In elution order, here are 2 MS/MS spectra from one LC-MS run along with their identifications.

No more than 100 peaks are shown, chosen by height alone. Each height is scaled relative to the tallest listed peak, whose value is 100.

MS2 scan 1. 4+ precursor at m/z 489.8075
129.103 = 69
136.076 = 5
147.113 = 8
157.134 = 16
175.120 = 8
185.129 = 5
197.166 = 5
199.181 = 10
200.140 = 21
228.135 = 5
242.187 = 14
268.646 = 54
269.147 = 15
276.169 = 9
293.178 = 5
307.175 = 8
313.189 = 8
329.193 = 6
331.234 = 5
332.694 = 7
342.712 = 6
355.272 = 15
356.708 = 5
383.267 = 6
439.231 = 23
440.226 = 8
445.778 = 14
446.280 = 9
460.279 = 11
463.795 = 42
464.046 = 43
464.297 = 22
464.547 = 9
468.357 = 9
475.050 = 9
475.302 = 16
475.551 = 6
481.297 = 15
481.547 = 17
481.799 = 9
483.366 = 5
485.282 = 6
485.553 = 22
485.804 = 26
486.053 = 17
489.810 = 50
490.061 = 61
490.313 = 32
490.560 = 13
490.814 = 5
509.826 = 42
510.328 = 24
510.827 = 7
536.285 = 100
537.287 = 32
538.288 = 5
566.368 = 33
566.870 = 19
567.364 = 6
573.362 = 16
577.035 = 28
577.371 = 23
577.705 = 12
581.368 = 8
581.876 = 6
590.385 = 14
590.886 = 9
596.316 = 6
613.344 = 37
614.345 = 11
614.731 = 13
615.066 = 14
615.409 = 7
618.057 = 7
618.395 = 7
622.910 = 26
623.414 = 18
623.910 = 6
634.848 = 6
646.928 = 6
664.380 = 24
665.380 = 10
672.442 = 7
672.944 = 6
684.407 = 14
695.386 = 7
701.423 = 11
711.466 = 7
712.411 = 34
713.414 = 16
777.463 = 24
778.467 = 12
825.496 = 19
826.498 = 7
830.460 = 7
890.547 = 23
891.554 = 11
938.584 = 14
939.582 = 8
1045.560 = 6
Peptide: NIRTQVLIKLIKPYTR
Confidence in the match: very high
Not ruled out: -
Protein: COP9 signalosome complex subunit 2 (COPS2, P61201)
Identified fragments: [(136.076, "Y immonium"), (175.120, "y(1)"), (200.140, "a(2)"), (228.135, "b(2)"), (242.187, "internal-IK"), (268.646, "y(4)++"), (269.147, "y(4)++ isotope"), (276.169, "y(2)"), (307.175, "b(5)++"), (332.694, "y(5)++"), (355.272, "internal-LIK"), (356.708, "b(6)++"), (439.231, "y(3)"), (445.778, "y(7)++"), (446.280, "y(7)++ isotope"), (468.357, "internal-LIKL"), (483.366, "internal-KLIK"), (485.282, "b(4)"), (485.553, "precursor-NH3++++"), (485.804, "precursor-NH3++++ isotope"), (486.053, "precursor-NH3++++ 2nd isotope"), (489.810, "precursor++++"), (490.061, "precursor++++ isotope"), (490.313, "precursor++++ 2nd isotope"), (490.560, "precursor++++ 3rd isotope"), (509.826, "y(8)++"), (510.328, "y(8)++ isotope"), (510.827, "y(8)++ 2nd isotope"), (536.285, "y(4)"), (537.287, "y(4) isotope"), (538.288, "y(4) 2nd isotope"), (566.368, "y(9)++"), (566.870, "y(9)++ isotope"), (577.035, "y(14)+++"), (577.371, "y(14)+++ isotope"), (577.705, "y(14)+++ 2nd isotope"), (590.385, "b(10)++"), (590.886, "b(10)++ isotope"), (596.316, "b(5)-NH3"), (613.344, "b(5)"), (614.345, "b(5) isotope"), (614.731, "y(15)+++"), (615.066, "y(15)+++ isotope"), (622.910, "y(10)++"), (623.414, "y(10)++ isotope"), (623.910, "y(10)++ 2nd isotope"), (646.928, "b(11)++"), (664.380, "y(5)"), (665.380, "y(5) isotope"), (672.442, "y(11)++"), (672.944, "y(11)++ isotope"), (695.386, "b(6)-NH3"), (712.411, "b(6)"), (713.414, "b(6) isotope"), (777.463, "y(6)"), (778.467, "y(6) isotope"), (825.496, "b(7)"), (826.498, "b(7) isotope"), (890.547, "y(7)"), (891.554, "y(7) isotope"), (938.584, "b(8)"), (939.582, "b(8) isotope")]

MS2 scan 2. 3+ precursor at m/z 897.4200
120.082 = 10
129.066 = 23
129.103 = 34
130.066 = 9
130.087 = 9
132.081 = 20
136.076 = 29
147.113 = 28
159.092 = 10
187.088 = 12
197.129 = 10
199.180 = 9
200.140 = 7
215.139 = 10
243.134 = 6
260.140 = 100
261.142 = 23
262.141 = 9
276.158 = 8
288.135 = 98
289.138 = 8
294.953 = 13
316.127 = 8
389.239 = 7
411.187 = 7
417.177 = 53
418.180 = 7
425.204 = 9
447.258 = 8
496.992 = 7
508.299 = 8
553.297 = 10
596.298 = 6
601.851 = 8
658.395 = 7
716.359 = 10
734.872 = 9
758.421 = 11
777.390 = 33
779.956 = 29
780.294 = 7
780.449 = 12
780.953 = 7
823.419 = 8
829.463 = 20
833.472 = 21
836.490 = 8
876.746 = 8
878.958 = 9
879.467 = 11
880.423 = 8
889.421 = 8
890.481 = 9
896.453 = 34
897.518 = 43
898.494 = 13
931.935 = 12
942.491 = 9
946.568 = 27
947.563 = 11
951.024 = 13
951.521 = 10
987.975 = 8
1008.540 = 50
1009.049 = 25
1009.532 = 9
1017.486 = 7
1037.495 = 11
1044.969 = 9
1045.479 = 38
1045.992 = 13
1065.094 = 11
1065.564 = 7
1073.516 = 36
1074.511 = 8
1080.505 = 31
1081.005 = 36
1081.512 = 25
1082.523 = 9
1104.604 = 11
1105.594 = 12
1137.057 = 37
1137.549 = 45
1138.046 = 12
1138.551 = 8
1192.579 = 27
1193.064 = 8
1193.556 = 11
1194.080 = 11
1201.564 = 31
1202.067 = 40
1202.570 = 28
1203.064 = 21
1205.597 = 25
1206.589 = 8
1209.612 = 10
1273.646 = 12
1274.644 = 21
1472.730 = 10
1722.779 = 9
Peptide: TWELANNMQEAQSIDEIYKYDK picked at isotope +1
Confidence in the match: high
Not ruled out: -
Protein: COP9 signalosome complex subunit 5 (COPS5, Q92905)
Identified fragments: [(129.103, "y(1)-H2O"), (130.087, "y(1)-NH3"), (136.076, "Y immonium"), (147.113, "y(1)"), (159.092, "W immonium"), (215.139, "internal-EL-CO"), (243.134, "internal-EL"), (260.140, "a(2)"), (261.142, "a(2) isotope"), (262.141, "y(2)"), (288.135, "b(2)"), (289.138, "b(2) isotope"), (417.177, "b(3)"), (418.180, "b(3) isotope"), (425.204, "y(3)"), (553.297, "y(4)"), (716.359, "y(5)"), (829.463, "y(6)"), (987.975, "y(16)++"), (1044.969, "y(17)++"), (1045.479, "y(17)++ isotope"), (1073.516, "y(8)"), (1074.511, "y(8) isotope"), (1080.505, "y(18)++"), (1081.005, "y(18)++ isotope"), (1081.512, "y(18)++ 2nd isotope"), (1137.057, "y(19)++"), (1192.579, "y(20)-H2O++"), (1193.064, "y(20)-NH3++"), (1193.556, "y(20)-NH3++ isotope"), (1201.564, "y(20)++"), (1202.067, "y(20)++ isotope"), (1202.570, "y(20)++ 2nd isotope"), (1203.064, "y(20)++ 3rd isotope"), (1273.646, "y(10)"), (1274.644, "y(10) isotope"), (1472.730, "y(12)")]

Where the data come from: The sample comes from Homo sapiens. Proteolysis: trypsin. MS2 fragmentation method: HCD.